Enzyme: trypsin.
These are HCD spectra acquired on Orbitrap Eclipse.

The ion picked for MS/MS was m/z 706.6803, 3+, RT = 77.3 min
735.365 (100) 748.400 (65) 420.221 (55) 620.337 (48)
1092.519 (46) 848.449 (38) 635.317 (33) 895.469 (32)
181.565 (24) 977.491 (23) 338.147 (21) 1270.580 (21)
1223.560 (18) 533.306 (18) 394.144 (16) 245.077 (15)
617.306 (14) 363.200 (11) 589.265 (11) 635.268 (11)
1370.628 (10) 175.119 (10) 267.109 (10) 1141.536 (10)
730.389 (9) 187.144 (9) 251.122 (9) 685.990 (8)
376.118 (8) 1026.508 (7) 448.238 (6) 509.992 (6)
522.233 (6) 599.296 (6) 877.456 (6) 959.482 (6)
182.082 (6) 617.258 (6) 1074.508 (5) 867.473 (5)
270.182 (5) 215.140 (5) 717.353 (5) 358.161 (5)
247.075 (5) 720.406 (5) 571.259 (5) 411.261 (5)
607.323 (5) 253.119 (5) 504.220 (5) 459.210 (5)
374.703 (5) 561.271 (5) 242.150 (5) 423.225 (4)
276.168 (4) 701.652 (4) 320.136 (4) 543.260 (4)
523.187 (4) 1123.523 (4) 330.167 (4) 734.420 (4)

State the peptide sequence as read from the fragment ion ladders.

Precursor m/z 706.6803 at 3+ works out to 2117.019 Da neutral mass.

y ladder, read from the C-terminal end, beginning with water plus a proton (19.018):
y1 175.119: +156.101 = R
y2 276.168: +101.049 = T
y3 363.200: +87.032 = S
y4 420.221: +57.021 = G
y5 533.306: +113.085 = L/I
y6 620.337: +87.031 = S
y7 735.365: +115.028 = D
y8 848.449: +113.084 = L/I
y9 977.491: +129.042 = E
y10 1092.519: +115.028 = D
y11 1223.560: +131.041 = M
y12 1370.628: +147.068 = F
From the final y ion to the whole peptide (MH+): 747.40 = unidentified residues

From a start of one proton (1.007), the b ions read from the N-terminal end:
b2 267.109: +266.102 = a gap (could be E + H, in either order)
b3 338.147: +71.038 = A
b5 522.233: +184.086 = a gap (could be P + S, in either order)
b6 635.317: +113.084 = L/I
b7 748.400: +113.083 = L/I
b8 895.469: +147.069 = F
b9 1026.508: +131.039 = M
b10 1141.536: +115.028 = D
b11 1270.580: +129.044 = E

Result: [gap 266.102]A[gap 184.086]LLFMDELDSLGSTR, incomplete where a mass is shown. I and L are not distinguished.

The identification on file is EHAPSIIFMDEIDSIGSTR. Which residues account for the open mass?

266.102 Da is EH, whose residues add up to 266.102.
184.086 Da is PS, whose residues add up to 184.085.
Peptide mass: 2117.010 Da (calculated).

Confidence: 98%
Assigned peaks: 175.119 (y1) | 245.077 (int(DE)) | 247.075 (int(MD)) | 267.109 (b2) | 276.168 (y2) | 320.136 (b3-H2O) | 338.147 (b3) | 358.161 (int(DEI)) | 363.200 (y3) | 374.703 (b7^2+) | 376.118 (int(MDE)) | 394.144 (int(FMD)) | 411.261 (int(PSII)) | 420.221 (y4) | 448.238 (b8^2+) | 504.220 (b5-H2O) | 522.233 (b5) | 523.187 (int(FMDE)) | 533.306 (y5) | 607.323 (a6) | 617.306 (b6-H2O) | 620.337 (y6) | 635.317 (b6) | 717.353 (y7-H2O) | 720.406 (a7) | 730.389 (b7-H2O) | 735.365 (y7) | 748.400 (b7) | 848.449 (y8) | 867.473 (a8) | 877.456 (b8-H2O) | 895.469 (b8) | 959.482 (y9-H2O) | 977.491 (y9) | 1026.508 (b9) | 1074.508 (y10-H2O) | 1092.519 (y10) | 1123.523 (b10-H2O) | 1141.536 (b10) | 1223.560 (y11) | 1270.580 (b11) | 1370.628 (y12)